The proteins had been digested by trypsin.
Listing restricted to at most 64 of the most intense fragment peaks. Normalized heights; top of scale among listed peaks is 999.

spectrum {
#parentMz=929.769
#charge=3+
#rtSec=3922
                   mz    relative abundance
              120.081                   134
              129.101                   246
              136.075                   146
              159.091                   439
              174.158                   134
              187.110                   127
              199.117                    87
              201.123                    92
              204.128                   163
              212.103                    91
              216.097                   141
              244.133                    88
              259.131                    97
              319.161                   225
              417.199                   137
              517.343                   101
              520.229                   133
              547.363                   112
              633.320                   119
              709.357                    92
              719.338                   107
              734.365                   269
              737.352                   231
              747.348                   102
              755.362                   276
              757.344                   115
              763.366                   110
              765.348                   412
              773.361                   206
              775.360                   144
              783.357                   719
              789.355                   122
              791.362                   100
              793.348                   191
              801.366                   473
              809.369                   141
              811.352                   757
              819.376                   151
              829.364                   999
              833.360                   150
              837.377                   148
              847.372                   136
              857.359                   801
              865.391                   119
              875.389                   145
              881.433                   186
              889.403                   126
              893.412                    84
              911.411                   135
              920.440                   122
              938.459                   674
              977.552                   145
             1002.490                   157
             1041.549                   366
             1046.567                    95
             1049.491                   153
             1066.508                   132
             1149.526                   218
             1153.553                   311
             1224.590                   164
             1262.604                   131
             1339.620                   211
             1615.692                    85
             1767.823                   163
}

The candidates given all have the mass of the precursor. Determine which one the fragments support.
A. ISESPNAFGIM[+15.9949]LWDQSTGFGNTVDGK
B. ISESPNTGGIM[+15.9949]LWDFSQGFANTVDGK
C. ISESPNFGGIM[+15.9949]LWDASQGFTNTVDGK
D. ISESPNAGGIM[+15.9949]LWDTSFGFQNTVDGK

The answer is ISESPNFGGIM[+15.9949]LWDASQGFTNTVDGK, option C. Ion matches (b and y): 4 for A, 4 for B, 17 for C and 5 for D.

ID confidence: almost certain, 99%
Fragment matches:
immonium F 120.081
y1-H2O 129.101
immonium W 159.091
y2-NH3 187.110
b2 201.123
y3 319.161
b4 417.199
y6 633.320
y7 734.365
b7-H2O 757.344
b7 775.360
y8 881.433
b9 889.403
y16^2 893.412
y9-H2O 920.440
y9 938.459
b10 1002.490
y10-NH3 1049.491
y10 1066.508
b11 1149.526
y11 1153.553
y12 1224.590
b12 1262.604
y13 1339.620
y16-H2O 1767.823